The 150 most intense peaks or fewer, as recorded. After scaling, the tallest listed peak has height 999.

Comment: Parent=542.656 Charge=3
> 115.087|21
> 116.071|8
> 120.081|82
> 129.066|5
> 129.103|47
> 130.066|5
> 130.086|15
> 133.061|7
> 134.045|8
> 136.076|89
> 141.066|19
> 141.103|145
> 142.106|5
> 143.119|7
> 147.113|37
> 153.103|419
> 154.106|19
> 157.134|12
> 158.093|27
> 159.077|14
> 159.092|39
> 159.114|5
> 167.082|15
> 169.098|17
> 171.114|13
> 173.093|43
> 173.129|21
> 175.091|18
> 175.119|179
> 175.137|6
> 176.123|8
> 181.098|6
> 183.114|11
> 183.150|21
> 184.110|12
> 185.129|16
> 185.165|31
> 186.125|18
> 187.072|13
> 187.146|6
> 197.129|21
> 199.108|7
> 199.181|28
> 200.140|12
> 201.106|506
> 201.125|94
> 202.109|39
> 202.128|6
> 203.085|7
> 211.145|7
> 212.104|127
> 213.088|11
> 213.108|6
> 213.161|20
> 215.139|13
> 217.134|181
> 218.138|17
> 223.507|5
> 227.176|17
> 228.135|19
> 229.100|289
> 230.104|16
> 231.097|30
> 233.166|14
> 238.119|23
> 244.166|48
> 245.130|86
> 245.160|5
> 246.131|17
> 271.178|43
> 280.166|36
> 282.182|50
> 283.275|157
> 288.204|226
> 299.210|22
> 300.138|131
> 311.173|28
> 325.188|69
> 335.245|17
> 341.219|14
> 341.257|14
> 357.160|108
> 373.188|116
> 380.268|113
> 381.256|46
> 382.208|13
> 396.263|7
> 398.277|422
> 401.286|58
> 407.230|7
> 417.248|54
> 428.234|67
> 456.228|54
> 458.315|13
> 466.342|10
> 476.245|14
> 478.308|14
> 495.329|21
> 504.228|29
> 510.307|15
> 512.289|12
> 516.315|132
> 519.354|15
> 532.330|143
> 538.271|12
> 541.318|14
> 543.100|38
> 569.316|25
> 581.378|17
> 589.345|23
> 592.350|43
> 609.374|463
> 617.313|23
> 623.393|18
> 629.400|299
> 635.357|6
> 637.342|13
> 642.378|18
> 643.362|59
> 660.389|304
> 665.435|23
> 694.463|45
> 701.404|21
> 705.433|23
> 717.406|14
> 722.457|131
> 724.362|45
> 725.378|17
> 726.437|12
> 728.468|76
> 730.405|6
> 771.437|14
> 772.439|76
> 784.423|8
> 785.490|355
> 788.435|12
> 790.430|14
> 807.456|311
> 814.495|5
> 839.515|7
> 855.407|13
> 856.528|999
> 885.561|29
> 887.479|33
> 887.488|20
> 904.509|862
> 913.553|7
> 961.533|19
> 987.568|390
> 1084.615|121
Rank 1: [Carbamidomethyl]-KLVPNIPFQMLLR
Estimated confidence: 0.60
Alternatives: K[Carbamidomethyl]LVPNIPFQMLLR (0.30)
Protein: Pyruvate carboxylase (SMACR_05967, A0A8S8ZUM7); Organism: Sordaria macrospora; Neutral mass: 1624.946 Da
Fragment assignments, assuming the first:
mz,ion
120.081,immonium F
141.103,b2-H2O(2+)
158.093,y1-NH3
175.119,y1
176.123,y1 13C
186.125,b1
271.178,y2-NH3
282.182,b2-NH3
288.204,y2
299.210,b2
311.173,int. VPN
325.188,int. PNI
373.188,int. PFQ
380.268,b3-H2O
398.277,b3
401.286,y3
478.308,b4-NH3
495.329,b4
504.228,int. PFQM
532.330,y4
581.378,a5
592.350,b5-NH3
609.374,b5
617.313,int. PFQML
643.362,y5-NH3
660.389,y5
694.463,a6
705.433,b6-NH3
722.457,b6
790.430,y6-NH3
807.456,y6
887.479,y7-NH3
904.509,y7

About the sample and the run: Organism: Sordaria macrospora. Experimental condition: material: mycelium; medium: Sordaria Westergaard's medium with 50 nM biotin and 40 mg/L arginine; time: 4 days growth; treatment: biotin boost 10 µM, 30 min; extract: biotin affinity purification (Strep-Tactin). Enzyme: trypsin. Instrument of acquisition: Q Exactive HF. The software merged each recognised isotope cluster into one peak at charge 1.